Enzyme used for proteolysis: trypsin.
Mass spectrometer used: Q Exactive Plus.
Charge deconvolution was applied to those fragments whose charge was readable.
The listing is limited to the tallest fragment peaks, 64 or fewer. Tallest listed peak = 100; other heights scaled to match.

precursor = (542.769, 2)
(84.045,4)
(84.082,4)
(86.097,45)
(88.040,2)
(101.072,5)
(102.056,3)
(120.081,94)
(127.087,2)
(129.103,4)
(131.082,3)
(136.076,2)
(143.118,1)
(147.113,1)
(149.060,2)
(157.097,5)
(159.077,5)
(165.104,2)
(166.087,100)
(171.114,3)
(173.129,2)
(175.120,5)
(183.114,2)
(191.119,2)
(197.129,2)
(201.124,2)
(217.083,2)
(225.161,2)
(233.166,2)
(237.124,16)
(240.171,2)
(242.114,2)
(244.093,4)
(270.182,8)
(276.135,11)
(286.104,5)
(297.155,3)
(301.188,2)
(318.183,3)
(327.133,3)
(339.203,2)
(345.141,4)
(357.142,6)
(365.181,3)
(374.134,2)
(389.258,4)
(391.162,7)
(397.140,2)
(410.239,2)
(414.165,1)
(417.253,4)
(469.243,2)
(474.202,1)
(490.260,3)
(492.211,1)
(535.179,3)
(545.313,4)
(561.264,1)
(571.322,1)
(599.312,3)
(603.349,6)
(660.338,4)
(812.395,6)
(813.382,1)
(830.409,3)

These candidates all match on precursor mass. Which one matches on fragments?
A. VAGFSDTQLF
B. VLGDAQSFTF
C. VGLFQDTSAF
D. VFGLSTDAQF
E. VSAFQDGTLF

C - VGLFQDTSAF.

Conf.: 0.99
Assigned peaks:
mz,ion
84.05,Q-NH3 immonium
86.10,L/I immonium
88.04,D immonium
101.07,Q immonium
120.08,F immonium
129.10,a2
131.08,internal SA-CO
143.12,internal GL-CO
157.10,b2
159.08,internal SA
166.09,y1
171.11,internal GL
217.08,internal DT
237.12,y2
244.09,internal QD
270.18,b3
276.14,internal FQ
318.18,internal GLF
327.13,internal QDT-H2O
345.14,internal QDT
389.26,a4
391.16,internal FQD
417.25,b4
492.21,internal FQDT
545.31,b5
660.34,b6
830.41,b8-H2O